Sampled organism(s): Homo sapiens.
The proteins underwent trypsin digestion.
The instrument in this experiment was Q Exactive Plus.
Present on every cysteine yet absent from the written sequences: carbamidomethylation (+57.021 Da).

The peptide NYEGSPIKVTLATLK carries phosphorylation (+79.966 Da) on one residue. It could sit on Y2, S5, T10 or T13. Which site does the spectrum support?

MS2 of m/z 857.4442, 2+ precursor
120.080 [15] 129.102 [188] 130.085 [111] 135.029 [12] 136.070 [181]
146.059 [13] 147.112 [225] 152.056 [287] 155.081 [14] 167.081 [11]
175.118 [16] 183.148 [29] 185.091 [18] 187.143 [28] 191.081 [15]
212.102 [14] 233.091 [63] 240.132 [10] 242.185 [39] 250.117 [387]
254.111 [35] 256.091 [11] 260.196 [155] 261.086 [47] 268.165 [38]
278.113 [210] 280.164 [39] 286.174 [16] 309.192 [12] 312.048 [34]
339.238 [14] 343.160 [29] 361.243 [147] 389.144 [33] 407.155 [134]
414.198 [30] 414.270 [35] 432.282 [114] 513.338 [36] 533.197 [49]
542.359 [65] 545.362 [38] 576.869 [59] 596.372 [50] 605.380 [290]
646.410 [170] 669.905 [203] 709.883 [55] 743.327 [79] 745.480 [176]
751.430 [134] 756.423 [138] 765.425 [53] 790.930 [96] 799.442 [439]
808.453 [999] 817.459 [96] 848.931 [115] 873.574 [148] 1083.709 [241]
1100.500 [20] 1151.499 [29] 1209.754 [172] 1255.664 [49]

Site assignment: S5 (NYEGS[Phospho]PIKVTLATLK). The modification must be on S5, not on Y2, to fit b2 at 278.113 and b3 at 407.155. It is S5, and not T10, that fits y6 at 646.410, y7 at 745.480 and y10 at 1083.709. When tested against y6 at 646.410, y7 at 745.480 and y10 at 1083.709, the placement at S5 holds and the placement at T13 does not.

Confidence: near certain
Peak labels: [(129.102, "y1-H2O"), (130.085, "y1-NH3"), (147.112, "y1"), (242.185, "y2-H2O"), (250.117, "a2"), (260.196, "y2"), (261.086, "b2-NH3"), (268.165, "internal TLA-H2O"), (278.113, "b2"), (286.174, "internal TLA"), (339.238, "internal PIK"), (361.243, "y3"), (389.144, "b3-H2O"), (407.155, "b3"), (414.270, "y4-H2O"), (432.282, "y4"), (533.197, "b5-H3PO4"), (542.359, "y10++"), (545.362, "y5"), (576.869, "y11-H3PO4++"), (605.380, "y12-H3PO4++"), (646.410, "y6"), (669.905, "y13-H3PO4++"), (709.883, "y13-H2O++"), (743.327, "b7-H3PO4"), (745.480, "y7"), (751.430, "y14-H3PO4++"), (808.453, "p-H3PO4++"), (848.931, "p-NH3++"), (873.574, "y8"), (1083.709, "y10"), (1209.754, "y12-H3PO4"), (1255.664, "b12-H3PO4")]